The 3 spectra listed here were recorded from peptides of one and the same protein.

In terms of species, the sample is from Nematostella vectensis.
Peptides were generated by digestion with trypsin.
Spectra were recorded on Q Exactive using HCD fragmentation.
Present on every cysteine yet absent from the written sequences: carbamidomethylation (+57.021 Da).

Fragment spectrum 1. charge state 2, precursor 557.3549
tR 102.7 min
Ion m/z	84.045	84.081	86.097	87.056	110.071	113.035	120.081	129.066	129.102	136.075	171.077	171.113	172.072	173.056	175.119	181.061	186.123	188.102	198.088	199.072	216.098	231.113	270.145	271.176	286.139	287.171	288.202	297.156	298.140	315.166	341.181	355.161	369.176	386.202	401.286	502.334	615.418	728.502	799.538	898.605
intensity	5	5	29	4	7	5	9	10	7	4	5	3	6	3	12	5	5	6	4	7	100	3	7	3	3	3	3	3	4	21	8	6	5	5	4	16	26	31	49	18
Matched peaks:
* 175.119 = y1
* 288.202 = y2
* 401.286 = y3
* 502.334 = y4
* 615.418 = y5
* 728.502 = y6
* 799.538 = y7
* 898.605 = y8
* 216.098 = b2
* 315.166 = b3
* 386.202 = b4
* 271.176 = y2-NH3
* 198.088 = b2-H2O
* 199.072 = b2-NH3
* 297.156 = b3-H2O
* 298.140 = b3-NH3
* 369.176 = b4-NH3
* 188.102 = a2
* 287.171 = a3
* 171.113 = internal VA
* 86.097 = L/I immonium
* 87.056 = N immonium
Assignment: TNVALLTILR
Assignment confidence: high, 99%

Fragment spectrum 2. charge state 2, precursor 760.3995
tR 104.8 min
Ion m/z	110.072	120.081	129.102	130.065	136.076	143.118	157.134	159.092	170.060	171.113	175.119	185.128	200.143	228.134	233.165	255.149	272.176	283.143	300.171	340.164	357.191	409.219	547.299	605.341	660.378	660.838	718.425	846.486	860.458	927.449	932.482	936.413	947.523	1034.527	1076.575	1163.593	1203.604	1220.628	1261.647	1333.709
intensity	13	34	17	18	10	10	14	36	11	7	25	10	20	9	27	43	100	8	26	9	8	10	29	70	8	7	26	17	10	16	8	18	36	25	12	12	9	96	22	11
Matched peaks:
* 175.119 = y1
* 409.219 = y3
* 605.341 = y5
* 718.425 = y6
* 846.486 = y7
* 947.523 = y8
* 1076.575 = y9
* 1220.628 = y11
* 1333.709 = y12
* 300.171 = b2
* 357.191 = b3
* 1203.604 = y11-NH3
* 272.176 = a2
* 143.118 = internal LG-CO
* 171.113 = internal LG
* 120.081 = F immonium
* 159.092 = W immonium
Assignment: WLGSETQLPVSFR
Assignment confidence: high, 99%

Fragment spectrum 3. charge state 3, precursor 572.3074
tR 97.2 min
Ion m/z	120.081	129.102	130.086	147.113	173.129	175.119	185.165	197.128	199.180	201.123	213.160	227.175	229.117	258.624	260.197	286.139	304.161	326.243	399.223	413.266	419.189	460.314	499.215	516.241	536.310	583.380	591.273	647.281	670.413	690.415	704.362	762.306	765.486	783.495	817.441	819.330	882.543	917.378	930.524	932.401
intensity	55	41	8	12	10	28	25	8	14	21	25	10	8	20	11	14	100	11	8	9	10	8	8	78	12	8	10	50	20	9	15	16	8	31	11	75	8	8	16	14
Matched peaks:
* 175.119 = y1
* 304.161 = y2
* 419.189 = y3
* 516.241 = y4
* 258.624 = y4 2+
* 647.281 = y5
* 762.306 = y6
* 819.330 = y7
* 583.380 = b5
* 670.413 = b6
* 783.495 = b7
* 499.215 = y4-NH3
* 765.486 = b7-H2O
* 173.129 = internal SL-CO
* 185.165 = internal IV-CO
* 199.180 = internal LL-CO
* 201.123 = internal SL
* 213.160 = internal IV
* 227.175 = internal LL
* 286.139 = internal LGD
* 399.223 = internal LLGD
Assignment: LKEIVSLLGDMPDER
Assignment confidence: high, 98%

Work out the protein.
U5 small nuclear ribonucleoprotein 200 kDa helicase (NEMVEDRAFT_v1g158557, A7RH22).